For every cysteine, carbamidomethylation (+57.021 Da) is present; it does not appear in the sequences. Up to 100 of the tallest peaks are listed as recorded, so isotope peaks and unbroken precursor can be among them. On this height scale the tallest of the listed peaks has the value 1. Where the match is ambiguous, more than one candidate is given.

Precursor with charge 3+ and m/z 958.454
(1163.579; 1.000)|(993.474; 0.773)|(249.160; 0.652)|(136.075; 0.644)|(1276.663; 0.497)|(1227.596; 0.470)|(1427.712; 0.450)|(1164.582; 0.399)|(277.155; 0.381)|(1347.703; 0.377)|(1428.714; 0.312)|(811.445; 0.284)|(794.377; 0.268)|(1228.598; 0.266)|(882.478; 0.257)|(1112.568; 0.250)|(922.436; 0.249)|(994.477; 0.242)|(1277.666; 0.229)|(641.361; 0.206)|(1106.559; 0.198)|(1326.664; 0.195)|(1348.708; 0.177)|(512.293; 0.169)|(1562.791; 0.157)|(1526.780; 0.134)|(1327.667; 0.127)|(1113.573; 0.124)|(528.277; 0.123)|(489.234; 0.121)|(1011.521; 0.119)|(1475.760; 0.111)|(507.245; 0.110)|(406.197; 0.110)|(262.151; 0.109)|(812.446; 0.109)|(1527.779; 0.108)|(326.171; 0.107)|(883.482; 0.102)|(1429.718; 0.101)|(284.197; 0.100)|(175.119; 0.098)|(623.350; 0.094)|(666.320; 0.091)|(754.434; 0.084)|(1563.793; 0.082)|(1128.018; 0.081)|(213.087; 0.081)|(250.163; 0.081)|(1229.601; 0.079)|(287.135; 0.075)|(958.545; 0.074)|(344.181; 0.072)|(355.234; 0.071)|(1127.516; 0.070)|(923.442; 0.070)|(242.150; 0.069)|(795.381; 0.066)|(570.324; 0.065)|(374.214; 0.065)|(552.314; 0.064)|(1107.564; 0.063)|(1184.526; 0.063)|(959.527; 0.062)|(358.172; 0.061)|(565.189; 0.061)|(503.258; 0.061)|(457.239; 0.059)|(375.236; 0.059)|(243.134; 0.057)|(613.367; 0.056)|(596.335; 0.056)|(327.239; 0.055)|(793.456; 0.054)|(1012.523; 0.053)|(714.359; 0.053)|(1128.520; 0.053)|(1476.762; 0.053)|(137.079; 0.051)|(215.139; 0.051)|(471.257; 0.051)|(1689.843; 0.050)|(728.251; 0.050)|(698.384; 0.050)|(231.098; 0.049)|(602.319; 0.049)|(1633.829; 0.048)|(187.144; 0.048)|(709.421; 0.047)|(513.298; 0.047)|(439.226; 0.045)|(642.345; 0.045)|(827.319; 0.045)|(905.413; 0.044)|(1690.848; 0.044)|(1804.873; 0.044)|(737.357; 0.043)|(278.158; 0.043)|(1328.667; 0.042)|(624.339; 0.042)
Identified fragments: 136.075 [imm. Y] | 137.079 [imm. Y isotope] | 175.119 [y1] | 187.144 [int TL-28] | 213.087 [int ET-18] | 215.139 [int TL] | 231.098 [int ET] | 242.150 [int AGL] | 243.134 [int LE] | 249.160 [a2] | 250.163 [a2 isotope] | 262.151 [y2] | 277.155 [b2] | 278.158 [b2 isotope] | 326.171 [int LET-18] | 344.181 [int LET] | 375.236 [y3] | 406.197 [b3] | 489.234 [b4-18] | 507.245 [b4] | 512.293 [y4] | 513.298 [y4 isotope] | 602.319 [b5-18] | 714.359 [y13(2+)] | 811.445 [y7] | 812.446 [y7 isotope] | 882.478 [y8] | 883.482 [y8 isotope] | 1011.521 [y9] | 1012.523 [y9 isotope] | 1112.568 [y10] | 1113.573 [y10 isotope] | 1127.516 [y20(2+)] | 1128.018 [y20(2+) isotope] | 1128.520 [y20(2+) 2nd isotope] | 1227.596 [y11] | 1228.598 [y11 isotope] | 1229.601 [y11 2nd isotope] | 1326.664 [y12] | 1327.667 [y12 isotope] | 1328.667 [y12 2nd isotope] | 1427.712 [y13] | 1428.714 [y13 isotope] | 1429.718 [y13 2nd isotope] | 1526.780 [y14] | 1527.779 [y14 isotope] | 1689.843 [y15] | 1690.848 [y15 isotope] | 1804.873 [y16]
Peptide candidates:
  YLETLGDNYDYVTVDTEAGLEHISR	0.99
Modifications: none | Monoisotopic mass: 2872.3403 Da | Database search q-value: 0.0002
Apparently also in the isolation window: IGIASQALGIAQGAYEQAR, charge 2, m/z 959.01; its peaks: 284.197 [b3] | 355.234 [b4] | 374.214 [y3] | 503.258 [y4] | 570.324 [b6] | 641.361 [b7] | 666.320 [y5] | 737.357 [y6] | 794.377 [y7] | 922.436 [y8] | 993.474 [y9] | 1106.559 [y10] | 1163.579 [y11] | 1276.663 [y12] | 1347.703 [y13] | 1475.760 [y14] | 1562.791 [y15] | 1633.829 [y16]

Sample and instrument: Protein cleavage by trypsin. Which instrument and fragmentation? Orbitrap Exploris 480 and HCD.